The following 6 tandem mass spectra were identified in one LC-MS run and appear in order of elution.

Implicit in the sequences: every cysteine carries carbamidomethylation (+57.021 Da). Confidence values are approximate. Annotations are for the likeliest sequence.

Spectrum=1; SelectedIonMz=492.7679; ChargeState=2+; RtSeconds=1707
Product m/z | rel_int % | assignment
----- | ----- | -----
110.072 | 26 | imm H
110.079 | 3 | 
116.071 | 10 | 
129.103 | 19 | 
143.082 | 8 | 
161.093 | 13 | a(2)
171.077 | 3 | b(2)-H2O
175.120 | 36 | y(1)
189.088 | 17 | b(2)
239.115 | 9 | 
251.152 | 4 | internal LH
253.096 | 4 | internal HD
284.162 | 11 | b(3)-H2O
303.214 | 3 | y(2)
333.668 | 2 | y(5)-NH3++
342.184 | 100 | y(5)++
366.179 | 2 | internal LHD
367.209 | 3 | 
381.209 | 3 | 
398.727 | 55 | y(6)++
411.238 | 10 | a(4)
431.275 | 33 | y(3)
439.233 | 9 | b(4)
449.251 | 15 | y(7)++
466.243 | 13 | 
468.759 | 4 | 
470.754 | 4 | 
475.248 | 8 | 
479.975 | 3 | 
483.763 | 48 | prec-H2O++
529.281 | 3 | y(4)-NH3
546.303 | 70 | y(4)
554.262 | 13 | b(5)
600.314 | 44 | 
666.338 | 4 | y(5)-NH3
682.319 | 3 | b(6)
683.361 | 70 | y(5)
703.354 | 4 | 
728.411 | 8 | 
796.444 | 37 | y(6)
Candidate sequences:
* STLHDQKR (99%)
Calculated monoisotopic mass: 983.5148 Da | Matched intensity: 81% | Bond coverage: 7 of 7 | Species: Homo sapiens | Stretches of unproven order: none

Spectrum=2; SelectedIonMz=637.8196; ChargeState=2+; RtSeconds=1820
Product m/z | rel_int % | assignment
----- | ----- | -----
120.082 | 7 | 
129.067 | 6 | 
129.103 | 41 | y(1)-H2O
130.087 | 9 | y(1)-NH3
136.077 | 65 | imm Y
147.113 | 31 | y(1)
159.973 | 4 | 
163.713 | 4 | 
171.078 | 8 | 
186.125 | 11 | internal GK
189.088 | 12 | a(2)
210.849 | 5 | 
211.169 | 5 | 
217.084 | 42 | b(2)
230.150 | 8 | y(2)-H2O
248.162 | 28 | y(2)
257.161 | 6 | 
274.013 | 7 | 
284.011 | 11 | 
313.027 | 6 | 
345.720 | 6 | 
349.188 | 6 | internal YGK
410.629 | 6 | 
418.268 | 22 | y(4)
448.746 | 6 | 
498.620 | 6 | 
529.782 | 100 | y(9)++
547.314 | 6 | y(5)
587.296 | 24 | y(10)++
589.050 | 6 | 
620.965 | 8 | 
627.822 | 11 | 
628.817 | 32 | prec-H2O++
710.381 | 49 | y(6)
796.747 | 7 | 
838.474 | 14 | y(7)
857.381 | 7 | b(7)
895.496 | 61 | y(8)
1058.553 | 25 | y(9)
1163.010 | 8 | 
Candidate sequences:
* TDYGKYEGLTK (99%)
Calculated monoisotopic mass: 1273.6190 Da | Matched intensity: 82% | Bond coverage: 9 of 10 | Species: Homo sapiens | Stretches of unproven order: G8-L9

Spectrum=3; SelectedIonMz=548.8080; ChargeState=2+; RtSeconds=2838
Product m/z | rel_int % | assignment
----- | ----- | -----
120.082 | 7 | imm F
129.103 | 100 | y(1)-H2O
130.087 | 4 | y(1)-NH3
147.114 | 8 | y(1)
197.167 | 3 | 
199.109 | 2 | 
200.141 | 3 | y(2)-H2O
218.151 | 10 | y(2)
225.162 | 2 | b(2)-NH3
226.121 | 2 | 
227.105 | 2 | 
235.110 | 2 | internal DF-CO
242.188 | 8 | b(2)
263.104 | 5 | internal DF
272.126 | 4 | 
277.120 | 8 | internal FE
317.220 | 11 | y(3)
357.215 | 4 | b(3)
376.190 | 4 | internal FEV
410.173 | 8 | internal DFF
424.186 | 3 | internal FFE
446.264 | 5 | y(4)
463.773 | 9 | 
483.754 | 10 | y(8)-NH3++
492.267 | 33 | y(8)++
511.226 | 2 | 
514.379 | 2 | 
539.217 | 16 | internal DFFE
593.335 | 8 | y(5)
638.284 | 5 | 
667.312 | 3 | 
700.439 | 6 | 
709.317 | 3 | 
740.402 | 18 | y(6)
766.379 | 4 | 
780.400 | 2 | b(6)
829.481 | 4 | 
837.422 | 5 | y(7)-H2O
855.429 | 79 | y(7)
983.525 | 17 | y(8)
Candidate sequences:
* IKDFFEVAK (99%)
Calculated monoisotopic mass: 1095.5964 Da | Matched intensity: 88% | Bond coverage: 8 of 8 | Species: Homo sapiens | Stretches of unproven order: none

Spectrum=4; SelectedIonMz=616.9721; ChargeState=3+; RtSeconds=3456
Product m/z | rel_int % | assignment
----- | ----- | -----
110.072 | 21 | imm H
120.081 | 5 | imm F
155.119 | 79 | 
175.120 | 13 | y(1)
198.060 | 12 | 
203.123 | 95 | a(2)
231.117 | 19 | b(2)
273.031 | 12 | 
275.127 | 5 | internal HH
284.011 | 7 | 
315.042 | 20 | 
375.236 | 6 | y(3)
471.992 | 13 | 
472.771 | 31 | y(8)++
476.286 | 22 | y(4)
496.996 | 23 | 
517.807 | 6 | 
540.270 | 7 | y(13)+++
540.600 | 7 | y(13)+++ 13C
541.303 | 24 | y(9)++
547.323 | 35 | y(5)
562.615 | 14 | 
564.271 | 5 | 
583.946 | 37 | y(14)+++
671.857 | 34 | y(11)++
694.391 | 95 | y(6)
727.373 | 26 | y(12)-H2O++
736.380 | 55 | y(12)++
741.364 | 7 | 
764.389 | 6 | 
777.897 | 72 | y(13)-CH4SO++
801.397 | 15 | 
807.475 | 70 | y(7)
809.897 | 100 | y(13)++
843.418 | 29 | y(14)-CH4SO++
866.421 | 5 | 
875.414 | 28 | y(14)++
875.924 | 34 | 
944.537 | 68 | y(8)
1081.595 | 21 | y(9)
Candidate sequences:
* VMM(ox)ENFHHIFATLSR (99%)
Calculated monoisotopic mass: 1847.8811 Da | Matched intensity: 78% | Bond coverage: 12 of 14 | Species: Homo sapiens | Stretches of unproven order: N5-F6, L13-S14

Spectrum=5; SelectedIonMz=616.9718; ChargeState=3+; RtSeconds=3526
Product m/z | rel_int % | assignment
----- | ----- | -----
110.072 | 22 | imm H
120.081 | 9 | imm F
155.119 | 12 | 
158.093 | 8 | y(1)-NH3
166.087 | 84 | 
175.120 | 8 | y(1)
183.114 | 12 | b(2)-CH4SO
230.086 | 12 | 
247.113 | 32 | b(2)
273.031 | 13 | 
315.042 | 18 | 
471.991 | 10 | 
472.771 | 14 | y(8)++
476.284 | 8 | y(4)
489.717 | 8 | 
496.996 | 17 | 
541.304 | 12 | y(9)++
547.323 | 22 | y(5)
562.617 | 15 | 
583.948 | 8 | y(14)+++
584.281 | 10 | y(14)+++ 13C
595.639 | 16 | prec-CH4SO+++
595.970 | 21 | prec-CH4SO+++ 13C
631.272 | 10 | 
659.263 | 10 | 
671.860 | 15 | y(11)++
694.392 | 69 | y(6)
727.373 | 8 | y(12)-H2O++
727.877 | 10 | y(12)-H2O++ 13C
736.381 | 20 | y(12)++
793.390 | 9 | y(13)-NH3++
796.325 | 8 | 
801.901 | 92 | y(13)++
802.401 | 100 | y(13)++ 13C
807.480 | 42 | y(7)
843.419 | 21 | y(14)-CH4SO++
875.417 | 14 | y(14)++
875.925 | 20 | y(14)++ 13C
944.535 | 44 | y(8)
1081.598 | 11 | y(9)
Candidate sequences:
* VM(ox)MENFHHIFATLSR (99%)
Calculated monoisotopic mass: 1847.8811 Da | Matched intensity: 76% | Bond coverage: 11 of 14 | Species: Homo sapiens | Stretches of unproven order: N5-F6, T12-S14

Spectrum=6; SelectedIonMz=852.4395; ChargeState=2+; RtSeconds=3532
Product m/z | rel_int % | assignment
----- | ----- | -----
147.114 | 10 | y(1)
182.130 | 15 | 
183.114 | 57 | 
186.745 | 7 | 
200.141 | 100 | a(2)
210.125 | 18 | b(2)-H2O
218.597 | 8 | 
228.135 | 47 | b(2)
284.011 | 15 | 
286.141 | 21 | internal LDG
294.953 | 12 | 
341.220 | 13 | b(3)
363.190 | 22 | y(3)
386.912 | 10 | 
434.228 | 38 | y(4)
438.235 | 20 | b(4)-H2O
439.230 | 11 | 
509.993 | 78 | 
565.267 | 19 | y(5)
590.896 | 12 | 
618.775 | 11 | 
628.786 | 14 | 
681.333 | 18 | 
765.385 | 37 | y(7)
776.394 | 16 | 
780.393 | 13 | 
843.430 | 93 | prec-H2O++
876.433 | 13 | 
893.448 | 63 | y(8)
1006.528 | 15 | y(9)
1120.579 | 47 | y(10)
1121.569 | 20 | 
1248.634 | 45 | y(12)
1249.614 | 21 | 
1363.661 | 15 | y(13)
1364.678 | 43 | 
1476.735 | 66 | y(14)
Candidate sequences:
* QVLDGANIQSIMASEK (99%)
Calculated monoisotopic mass: 1702.8560 Da | Matched intensity: 64% | Bond coverage: 11 of 15 | Species: Homo sapiens | Stretches of unproven order: Q1-V2, G5-A6, S10-I11, S14-E15

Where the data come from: The analysed material came from Homo sapiens. These are HCD spectra.